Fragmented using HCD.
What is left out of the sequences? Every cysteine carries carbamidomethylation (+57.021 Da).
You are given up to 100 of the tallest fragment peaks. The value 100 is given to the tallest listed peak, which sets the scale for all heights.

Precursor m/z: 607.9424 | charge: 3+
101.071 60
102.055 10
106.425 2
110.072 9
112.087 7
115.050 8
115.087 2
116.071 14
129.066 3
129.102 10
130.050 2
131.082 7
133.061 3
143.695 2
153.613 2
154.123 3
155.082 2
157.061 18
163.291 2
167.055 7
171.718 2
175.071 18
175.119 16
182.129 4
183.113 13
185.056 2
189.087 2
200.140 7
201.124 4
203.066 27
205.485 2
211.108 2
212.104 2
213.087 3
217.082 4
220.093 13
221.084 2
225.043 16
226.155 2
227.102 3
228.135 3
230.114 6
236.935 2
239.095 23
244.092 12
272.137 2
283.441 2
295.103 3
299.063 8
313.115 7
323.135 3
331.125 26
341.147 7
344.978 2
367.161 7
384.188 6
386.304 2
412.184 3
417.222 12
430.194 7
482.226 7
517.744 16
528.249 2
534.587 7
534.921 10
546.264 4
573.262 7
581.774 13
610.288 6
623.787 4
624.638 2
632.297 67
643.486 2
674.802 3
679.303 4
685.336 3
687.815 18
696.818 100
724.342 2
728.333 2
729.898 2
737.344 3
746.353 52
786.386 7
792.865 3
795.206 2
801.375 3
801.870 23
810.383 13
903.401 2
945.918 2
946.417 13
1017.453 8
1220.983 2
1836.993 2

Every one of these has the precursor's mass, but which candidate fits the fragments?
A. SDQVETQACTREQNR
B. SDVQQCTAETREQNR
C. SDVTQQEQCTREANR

Answer: A

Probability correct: 99%
Fragment matches: {"696.818": "y11²⁺", "632.297": "y10²⁺", "101.071": "immonium Q", "746.353": "y12²⁺", "203.066": "b2", "331.125": "b3", "801.870": "y13-NH3²⁺", "687.815": "y11-H2O²⁺", "175.071": "a2", "517.744": "y8²⁺", "175.119": "y1", "581.774": "y9²⁺", "946.417": "y7-NH3", "810.383": "y13²⁺", "417.222": "y3", "244.092": "internal-DQ", "102.055": "immonium E", "1017.453": "y8-NH3", "786.386": "y6-NH3", "430.194": "b4", "200.140": "internal-QV-CO", "112.087": "immonium R-NH3", "482.226": "y7²⁺", "573.262": "y9-NH3²⁺", "313.115": "b3-H2O", "230.114": "internal-TQ", "623.787": "y10-NH3²⁺", "546.264": "y4", "801.375": "y13-H2O²⁺", "685.336": "y5-NH3", "737.344": "y12-H2O²⁺", "228.135": "internal-QV", "412.184": "b4-H2O", "272.137": "y2-NH3", "185.056": "b2-H2O", "212.104": "internal-TQ-H2O", "528.249": "y4-H2O"}